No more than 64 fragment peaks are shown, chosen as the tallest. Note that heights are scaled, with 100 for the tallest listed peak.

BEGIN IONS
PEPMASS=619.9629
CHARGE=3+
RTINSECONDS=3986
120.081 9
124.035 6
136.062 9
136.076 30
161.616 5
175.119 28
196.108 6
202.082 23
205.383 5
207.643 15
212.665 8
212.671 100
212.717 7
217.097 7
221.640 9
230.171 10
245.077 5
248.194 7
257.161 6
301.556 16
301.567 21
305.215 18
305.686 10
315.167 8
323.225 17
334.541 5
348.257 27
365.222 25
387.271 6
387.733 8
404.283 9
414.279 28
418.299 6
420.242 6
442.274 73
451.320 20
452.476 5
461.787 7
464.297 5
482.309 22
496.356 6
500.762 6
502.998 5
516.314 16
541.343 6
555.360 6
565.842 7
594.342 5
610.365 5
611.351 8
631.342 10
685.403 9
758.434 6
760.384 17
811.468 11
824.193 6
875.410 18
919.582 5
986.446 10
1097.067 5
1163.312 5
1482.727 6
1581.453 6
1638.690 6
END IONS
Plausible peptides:
- [+304.2071]-HVS[+79.9663]FQDEDEIVR, probability 99%
Calculated mass: 1856.8630 Da
Error: +2.1 ppm
Backbone bonds with an ion: 8 of 11
From protein: Sprouty-related, EVH1 domain-containing protein 1 (Spred1, Q924S8)
Location: 237-248
Residues the ladder does not order: S3-Q5, I10-V11
Peak identities:
- y1, 175.119
- y3, 387.271
- y4, 516.314
- y5, 631.342
- y6, 760.384
- y7, 875.410
- b1, 442.274
- b1^2+, 221.640
- b2, 541.343
- y2-17, 257.161
- y8-17, 986.446
- b3-98, 610.365
- b3-98^2+, 305.686
- b6-98^2+, 500.762
- a1, 414.279
- F immonium, 120.081
- tag ion, 305.215

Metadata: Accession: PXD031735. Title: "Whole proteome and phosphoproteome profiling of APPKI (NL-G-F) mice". The sample derives from Mus musculus. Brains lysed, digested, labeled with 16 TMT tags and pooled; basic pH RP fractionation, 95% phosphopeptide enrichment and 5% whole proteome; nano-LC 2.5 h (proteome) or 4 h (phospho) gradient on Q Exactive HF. The sample: material: brain. The protein sample was treated with trypsin for digestion. Which instrument and fragmentation? Q Exactive HF and HCD.